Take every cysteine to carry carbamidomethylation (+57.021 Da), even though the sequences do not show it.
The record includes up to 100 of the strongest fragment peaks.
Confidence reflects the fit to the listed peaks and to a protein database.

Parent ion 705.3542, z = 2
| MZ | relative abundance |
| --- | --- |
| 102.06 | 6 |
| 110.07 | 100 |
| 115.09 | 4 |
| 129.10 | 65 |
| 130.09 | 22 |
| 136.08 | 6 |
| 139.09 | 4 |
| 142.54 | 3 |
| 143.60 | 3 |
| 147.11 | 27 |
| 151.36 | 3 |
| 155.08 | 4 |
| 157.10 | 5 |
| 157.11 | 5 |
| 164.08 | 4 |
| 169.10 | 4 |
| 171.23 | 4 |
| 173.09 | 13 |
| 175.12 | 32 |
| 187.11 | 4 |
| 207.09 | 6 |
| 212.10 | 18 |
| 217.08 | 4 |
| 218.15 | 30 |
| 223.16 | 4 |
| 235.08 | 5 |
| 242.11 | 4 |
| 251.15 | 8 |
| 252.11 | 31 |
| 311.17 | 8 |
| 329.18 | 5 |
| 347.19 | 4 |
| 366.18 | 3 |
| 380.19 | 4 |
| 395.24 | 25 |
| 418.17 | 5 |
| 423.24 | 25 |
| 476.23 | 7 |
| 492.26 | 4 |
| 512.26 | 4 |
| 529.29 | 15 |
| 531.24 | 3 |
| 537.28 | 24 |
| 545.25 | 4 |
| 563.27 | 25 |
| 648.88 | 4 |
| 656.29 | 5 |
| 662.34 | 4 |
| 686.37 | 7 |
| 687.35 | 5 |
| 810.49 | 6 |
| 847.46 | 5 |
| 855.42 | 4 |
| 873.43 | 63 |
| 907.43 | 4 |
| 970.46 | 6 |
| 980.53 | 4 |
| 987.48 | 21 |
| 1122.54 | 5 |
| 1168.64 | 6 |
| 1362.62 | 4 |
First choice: ATLHNPNVSEEAK, probability 99%
Modifications: none; Precursor mass error: -0.6 ppm; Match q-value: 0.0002; Source protein: Conidiation-specific protein 6 (con-6, P34762); Location: 18-30; Neutral mass: 1408.694 Da
Marked peaks:
  147.11 y1
  218.15 y2
  347.19 y3
  476.23 y4
  563.27 y5
  662.34 y6
  873.43 y8
  987.48 y9
  173.09 b2
  423.24 b4
  537.28 b5
  129.10 y1-H2O
  130.09 y1-NH3
  329.18 y3-H2O
  545.25 y5-H2O
  855.42 y8-H2O
  970.46 y9-NH3
  155.08 b2-H2O
  366.18 b7-NH3²⁺
  395.24 a4
  169.10 int. VS-H2O
  187.11 int. VS
  212.10 int. NP
  217.08 int. SE
  223.16 int. LH-CO
  251.15 int. LH
  252.11 int. HN
  311.17 int. PNV
  656.29 int. PNVSEE
  102.06 immonium E
  110.07 immonium H

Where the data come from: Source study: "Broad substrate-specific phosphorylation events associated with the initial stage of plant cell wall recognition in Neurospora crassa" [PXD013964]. Origin (species): Neurospora crassa. Sample details: strain: FGSC 2489; genotype: wild type; medium: Vogel's salts, pre-grown on 2% sucrose; treatment: cellobiose; dose: 0.5%; time: 2 minute. The enzyme used for digestion was trypsin. Acquired on Q Exactive.